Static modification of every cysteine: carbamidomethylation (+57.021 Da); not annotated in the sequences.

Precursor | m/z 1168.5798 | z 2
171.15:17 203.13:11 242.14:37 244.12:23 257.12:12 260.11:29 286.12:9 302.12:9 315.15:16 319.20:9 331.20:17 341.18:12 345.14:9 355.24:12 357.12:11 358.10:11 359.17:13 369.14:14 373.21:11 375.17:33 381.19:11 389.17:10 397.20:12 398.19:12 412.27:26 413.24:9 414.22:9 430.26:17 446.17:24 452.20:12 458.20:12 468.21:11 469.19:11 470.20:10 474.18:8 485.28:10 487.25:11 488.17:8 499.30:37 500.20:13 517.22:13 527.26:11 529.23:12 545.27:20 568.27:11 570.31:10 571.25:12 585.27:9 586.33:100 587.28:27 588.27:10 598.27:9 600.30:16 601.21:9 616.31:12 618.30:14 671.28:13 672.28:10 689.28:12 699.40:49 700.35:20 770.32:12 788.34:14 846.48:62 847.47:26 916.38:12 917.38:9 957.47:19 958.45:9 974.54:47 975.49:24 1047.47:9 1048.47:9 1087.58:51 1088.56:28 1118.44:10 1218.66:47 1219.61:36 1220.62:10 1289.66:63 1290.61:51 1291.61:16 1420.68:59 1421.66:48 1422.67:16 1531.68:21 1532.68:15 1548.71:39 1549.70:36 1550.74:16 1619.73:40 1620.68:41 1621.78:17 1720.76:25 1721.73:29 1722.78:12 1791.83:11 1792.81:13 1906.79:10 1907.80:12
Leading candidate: VAMQDATAQMAMLQFISSGLSK(+8) [0.99]
Modifications: a heavy SILAC label on K22; Molecular formula: C93[13C]6H166N24[15N]2O32S3; Calculated monoisotopic mass: 2335.1466 Da; Explained intensity: 65%; Order not shown by the fragments: V1-A2, S21-K22
Ions assigned: y6 at 586.33; y12 at 1289.66; y8 at 846.48; y13 at 1420.68; y10 at 1087.58; y12 isotope at 1290.61; y7 at 699.40; y13 isotope at 1421.66; y11 at 1218.66; y9 at 974.54; y15 isotope at 1620.68; y15 at 1619.73; y14 at 1548.71; y2 at 242.14; y5 at 499.30; y14 isotope at 1549.70; y11 isotope at 1219.61; y16 isotope at 1721.73; y10 isotope at 1088.56; y6 isotope at 587.28; y8 isotope at 847.47; y4 at 412.27; y16 at 1720.76; y9 isotope at 975.49; b5 at 545.27; y9-NH3 at 957.47; b2 at 171.15; b4 at 430.26; b8 at 788.34; a5 at 517.22; y17 isotope at 1792.81; y5 isotope at 500.20; b6 at 616.31; a7 at 689.28; y3 at 355.24; b8-H2O at 770.32; b9 at 916.38; y6-H2O at 568.27; b5-H2O at 527.26; y17 at 1791.83; b11 at 1118.44; b18-H2O or y18 at 1906.79; y9-NH3 isotope at 958.45; b6-H2O at 598.27; b3 at 302.12; b10 at 1047.47

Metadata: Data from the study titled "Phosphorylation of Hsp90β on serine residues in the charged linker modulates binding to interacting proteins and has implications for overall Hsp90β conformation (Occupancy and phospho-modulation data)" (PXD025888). Taxon: Homo sapiens. The mass spectrometer used for acquisition was Orbitrap Fusion. MS2 resolution: low (0.5 m/z tolerance).